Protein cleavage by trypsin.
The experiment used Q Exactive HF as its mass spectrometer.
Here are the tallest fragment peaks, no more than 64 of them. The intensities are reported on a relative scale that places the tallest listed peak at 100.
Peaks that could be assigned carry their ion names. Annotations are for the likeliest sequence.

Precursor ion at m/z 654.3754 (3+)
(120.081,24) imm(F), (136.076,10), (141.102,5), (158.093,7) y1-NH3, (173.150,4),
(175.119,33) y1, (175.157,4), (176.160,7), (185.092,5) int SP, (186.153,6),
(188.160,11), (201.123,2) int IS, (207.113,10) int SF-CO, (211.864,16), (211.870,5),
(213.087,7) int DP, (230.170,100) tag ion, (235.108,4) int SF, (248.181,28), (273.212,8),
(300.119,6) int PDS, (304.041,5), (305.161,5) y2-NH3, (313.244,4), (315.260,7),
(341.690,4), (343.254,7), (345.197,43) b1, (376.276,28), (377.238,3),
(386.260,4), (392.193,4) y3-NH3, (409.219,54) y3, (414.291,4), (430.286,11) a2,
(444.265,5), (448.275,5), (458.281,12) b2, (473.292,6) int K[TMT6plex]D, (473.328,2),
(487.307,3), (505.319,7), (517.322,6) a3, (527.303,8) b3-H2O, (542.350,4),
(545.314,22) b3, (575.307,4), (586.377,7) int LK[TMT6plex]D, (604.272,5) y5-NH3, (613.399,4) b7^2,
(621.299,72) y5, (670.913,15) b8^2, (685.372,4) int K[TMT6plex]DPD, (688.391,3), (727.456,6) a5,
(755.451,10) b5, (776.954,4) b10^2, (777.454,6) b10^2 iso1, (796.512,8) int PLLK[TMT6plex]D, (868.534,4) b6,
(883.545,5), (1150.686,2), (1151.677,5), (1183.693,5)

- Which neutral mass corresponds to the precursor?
  It is 1960.104 Da, since (m/z − 1.00728) × 3 gives that value.

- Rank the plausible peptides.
  [TMT6plex]-DISPLLK[TMT6plex]DPDSFR (very strong, 99%)